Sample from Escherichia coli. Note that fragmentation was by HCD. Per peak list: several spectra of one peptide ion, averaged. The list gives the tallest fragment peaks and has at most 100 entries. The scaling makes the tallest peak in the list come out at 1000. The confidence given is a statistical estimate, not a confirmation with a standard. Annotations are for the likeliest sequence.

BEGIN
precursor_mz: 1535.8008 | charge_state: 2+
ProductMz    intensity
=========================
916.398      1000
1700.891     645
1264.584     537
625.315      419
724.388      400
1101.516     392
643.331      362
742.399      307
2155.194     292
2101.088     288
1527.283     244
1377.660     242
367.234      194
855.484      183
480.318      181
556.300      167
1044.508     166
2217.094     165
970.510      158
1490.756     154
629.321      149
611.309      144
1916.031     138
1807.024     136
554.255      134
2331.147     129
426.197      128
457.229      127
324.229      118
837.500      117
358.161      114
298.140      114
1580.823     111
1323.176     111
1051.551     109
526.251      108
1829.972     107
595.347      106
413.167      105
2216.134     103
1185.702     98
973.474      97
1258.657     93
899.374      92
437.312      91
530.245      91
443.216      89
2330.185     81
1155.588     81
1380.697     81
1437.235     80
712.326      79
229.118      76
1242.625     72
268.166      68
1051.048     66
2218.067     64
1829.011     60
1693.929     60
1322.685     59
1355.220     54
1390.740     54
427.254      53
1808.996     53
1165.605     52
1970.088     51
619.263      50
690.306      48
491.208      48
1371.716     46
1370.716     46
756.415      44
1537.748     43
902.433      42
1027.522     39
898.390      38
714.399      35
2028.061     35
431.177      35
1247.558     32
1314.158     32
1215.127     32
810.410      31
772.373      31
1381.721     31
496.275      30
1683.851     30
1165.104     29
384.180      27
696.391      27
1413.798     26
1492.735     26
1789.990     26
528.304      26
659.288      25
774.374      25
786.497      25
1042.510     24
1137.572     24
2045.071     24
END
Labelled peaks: {"229.118": "internal ID", "298.140": "internal PEA", "324.229": "internal PLL", "358.161": "internal IDE", "426.197": "internal PEAQ", "427.254": "b4", "431.177": "internal DESV", "437.312": "internal PLLI", "457.229": "internal VIDE", "491.208": "y5", "528.304": "a5", "554.255": "internal PEAQQ", "556.300": "b5", "619.263": "y6", "625.315": "b6-H2O", "643.331": "b6", "690.306": "y7", "714.399": "a7", "724.388": "b7-H2O", "742.399": "b7", "855.484": "b8", "898.390": "y9-H2O", "899.374": "y9-NH3", "916.398": "y9", "970.510": "b9", "1027.522": "b10", "1044.508": "y10", "1051.048": "y20++", "1051.551": "y20++ 13C", "1101.516": "y11", "1137.572": "b11-H2O", "1155.588": "b11", "1165.104": "y22++", "1165.605": "y22++ 13C", "1242.625": "b12", "1247.558": "y12-NH3", "1264.584": "y12", "1314.158": "y25-NH3++", "1322.685": "y25++", "1323.176": "y25++ 13C", "1370.716": "b13", "1371.716": "b13 13C", "1377.660": "y13", "1381.721": "b26-NH3++", "1490.756": "y14", "1527.283": "precursor-NH3++", "1683.851": "y16-NH3", "1693.929": "b16", "1700.891": "y16", "1789.990": "b17-NH3", "1807.024": "b17", "1829.011": "y17", "1916.031": "y18", "1970.088": "b18", "2101.088": "y20", "2155.194": "b20", "2216.134": "y21"}
Best candidate: VVIDESVIDGQSKPLLIYGKPEAQQASGE
Reliability: firm, 99%
Chemical formula: C135H220N34O47
Theoretical neutral mass: 3069.5870 Da
Protein match: ATP-dependent Clp protease ATP-binding subunit ClpX (clpX, P0A6H1)
Species: Escherichia coli
Order not shown by the fragments: V1-D4, P14-L15, P21-E22, Q25-E29